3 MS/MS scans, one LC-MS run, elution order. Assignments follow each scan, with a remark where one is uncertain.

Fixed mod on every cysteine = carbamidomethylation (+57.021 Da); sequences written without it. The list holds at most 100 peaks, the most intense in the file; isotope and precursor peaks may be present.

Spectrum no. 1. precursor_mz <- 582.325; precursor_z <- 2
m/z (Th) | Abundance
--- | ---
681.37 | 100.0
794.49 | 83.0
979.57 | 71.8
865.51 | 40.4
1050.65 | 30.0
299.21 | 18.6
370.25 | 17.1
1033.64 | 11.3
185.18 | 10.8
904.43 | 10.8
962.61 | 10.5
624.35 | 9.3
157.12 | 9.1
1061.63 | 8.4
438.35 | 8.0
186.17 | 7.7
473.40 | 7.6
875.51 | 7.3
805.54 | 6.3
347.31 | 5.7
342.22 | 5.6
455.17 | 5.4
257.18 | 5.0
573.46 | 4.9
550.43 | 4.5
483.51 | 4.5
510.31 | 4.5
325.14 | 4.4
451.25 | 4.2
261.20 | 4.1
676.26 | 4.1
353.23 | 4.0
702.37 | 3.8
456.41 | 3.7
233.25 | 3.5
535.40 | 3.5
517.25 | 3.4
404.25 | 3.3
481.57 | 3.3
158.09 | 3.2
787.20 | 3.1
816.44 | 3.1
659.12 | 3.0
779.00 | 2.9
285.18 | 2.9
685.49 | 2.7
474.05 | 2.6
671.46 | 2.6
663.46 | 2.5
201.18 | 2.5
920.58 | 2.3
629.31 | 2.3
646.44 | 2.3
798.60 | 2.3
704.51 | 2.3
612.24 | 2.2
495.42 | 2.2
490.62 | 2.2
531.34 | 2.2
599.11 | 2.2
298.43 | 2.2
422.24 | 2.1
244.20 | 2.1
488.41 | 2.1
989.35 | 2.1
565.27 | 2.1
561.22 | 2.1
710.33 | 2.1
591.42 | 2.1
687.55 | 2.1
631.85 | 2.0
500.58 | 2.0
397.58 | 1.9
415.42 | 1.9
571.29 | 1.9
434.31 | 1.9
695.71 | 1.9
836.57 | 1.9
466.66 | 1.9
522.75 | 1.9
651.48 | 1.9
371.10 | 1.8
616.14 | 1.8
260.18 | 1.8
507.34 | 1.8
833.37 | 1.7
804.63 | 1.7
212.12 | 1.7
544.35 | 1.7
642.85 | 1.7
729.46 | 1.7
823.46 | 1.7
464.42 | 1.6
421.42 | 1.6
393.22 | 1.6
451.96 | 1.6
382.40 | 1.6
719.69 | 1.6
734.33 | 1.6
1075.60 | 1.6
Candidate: LQKIGEGSFGK
Estimated confidence: uncertain, 45%
Other contenders: something else (uncertain, 55%)
Precursor neutral mass: 1162.635 Da
Fragment assignments:
681.37 → y7
794.49 → y8
1050.65 → y10
370.25 → b3
1033.64 → y10-NH3
624.35 → y6
438.35 → y4
342.22 → a3
483.51 → b4
353.23 → b3-NH3
663.46 → y7-H2O
371.10 → b3 13C

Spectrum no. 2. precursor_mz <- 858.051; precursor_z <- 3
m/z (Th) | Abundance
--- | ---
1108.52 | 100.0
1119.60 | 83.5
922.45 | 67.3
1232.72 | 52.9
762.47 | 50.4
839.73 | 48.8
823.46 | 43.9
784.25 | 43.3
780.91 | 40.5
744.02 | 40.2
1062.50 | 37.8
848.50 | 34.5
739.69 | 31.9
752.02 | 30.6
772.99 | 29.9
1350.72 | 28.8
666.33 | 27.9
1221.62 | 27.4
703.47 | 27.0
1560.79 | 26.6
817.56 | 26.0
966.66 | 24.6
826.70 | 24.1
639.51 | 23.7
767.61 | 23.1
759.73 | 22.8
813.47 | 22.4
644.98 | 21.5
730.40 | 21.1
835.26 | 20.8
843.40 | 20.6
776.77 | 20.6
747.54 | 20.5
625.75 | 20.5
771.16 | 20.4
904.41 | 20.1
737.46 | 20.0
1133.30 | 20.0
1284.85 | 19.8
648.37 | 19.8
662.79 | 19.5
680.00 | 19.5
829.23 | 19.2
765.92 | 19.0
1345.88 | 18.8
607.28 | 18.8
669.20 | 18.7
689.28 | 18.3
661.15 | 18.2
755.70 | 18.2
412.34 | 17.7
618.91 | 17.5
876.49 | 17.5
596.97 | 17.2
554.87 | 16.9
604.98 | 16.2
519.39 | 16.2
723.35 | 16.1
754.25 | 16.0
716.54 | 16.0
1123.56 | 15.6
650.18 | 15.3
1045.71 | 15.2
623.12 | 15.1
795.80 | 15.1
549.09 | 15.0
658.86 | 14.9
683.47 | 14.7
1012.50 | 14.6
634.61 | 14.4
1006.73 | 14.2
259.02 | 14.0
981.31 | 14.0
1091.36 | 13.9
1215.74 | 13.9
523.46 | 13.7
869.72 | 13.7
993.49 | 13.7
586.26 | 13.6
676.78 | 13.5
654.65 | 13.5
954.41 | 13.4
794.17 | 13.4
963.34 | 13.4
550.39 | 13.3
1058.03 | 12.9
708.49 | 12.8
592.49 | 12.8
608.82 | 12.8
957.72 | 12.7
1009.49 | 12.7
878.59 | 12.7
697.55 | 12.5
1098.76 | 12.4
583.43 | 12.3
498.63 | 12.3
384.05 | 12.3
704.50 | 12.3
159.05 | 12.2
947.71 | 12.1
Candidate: DIPNAEPGMSPLEIWCNESQER
Estimated confidence: secure, 98%
Cleavages seen: 9 of 21
Precursor neutral mass: 2571.131 Da
Order not fixed by the main ion series: D1-P7, G8-S10, P11-L12, S19-R22
Fragment assignments:
1108.52 → y8
922.45 → y7
762.47 → y6
780.91 → y12 2+
1350.72 → y10
1221.62 → y9
1560.79 → y12
904.41 → y7-H2O
737.46 → b7
648.37 → y5
519.39 → y4
1012.50 → b10
159.05 → Imm-W

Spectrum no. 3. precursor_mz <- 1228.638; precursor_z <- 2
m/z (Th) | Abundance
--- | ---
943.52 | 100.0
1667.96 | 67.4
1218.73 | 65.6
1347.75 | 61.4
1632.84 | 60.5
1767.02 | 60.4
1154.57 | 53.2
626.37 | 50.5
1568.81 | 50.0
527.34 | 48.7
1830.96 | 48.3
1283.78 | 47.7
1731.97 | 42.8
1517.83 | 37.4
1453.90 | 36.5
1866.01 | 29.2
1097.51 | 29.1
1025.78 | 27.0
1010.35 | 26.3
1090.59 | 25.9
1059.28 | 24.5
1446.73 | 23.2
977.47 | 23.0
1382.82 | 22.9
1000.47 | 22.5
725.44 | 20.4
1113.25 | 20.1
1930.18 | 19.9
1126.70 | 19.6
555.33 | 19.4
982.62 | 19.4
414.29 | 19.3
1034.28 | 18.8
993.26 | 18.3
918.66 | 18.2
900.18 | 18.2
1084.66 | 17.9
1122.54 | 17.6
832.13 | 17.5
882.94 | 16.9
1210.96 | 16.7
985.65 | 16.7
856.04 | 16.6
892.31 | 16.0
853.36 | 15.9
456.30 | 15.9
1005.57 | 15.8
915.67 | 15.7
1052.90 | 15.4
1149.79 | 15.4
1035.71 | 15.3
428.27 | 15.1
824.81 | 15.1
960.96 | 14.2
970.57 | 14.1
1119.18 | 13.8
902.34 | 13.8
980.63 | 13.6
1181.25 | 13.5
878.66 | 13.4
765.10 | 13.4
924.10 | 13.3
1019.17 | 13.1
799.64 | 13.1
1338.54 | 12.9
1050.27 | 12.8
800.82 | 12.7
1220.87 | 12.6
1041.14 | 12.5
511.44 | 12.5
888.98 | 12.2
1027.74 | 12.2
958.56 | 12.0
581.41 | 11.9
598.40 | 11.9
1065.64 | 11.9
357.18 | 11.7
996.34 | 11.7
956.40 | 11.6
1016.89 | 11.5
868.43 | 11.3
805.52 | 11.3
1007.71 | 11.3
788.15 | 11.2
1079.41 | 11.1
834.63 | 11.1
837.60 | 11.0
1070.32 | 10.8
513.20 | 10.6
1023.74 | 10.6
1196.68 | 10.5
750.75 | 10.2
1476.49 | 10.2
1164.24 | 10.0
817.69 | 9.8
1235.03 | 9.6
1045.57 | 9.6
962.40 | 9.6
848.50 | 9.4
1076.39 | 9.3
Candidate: AVDGALVVVDAVEGAM(ox)PQTETVLR
Estimated confidence: probable, 90%
Cleavages seen: 11 of 23
Precursor neutral mass: 2455.261 Da
Order not fixed by the main ion series: A1-A5, G14-A15, P17-R24
Fragment assignments:
943.52 → y8
1218.73 → y11
1347.75 → y12
1632.84 → y15
626.37 → b7
527.34 → b6
1830.96 → y17
1731.97 → y16
1517.83 → y14
1090.59 → y9
1446.73 → y13
725.44 → b8
1930.18 → y18
982.62 → a11
414.29 → b5
598.40 → a7

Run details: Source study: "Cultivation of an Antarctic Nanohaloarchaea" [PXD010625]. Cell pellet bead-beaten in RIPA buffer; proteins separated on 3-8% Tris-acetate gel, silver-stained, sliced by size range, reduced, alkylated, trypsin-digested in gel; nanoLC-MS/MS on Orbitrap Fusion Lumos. Protein digestion was performed with trypsin. Mass spectrometer used: Orbitrap Fusion Lumos. MS2 resolution: low (0.5 m/z tolerance).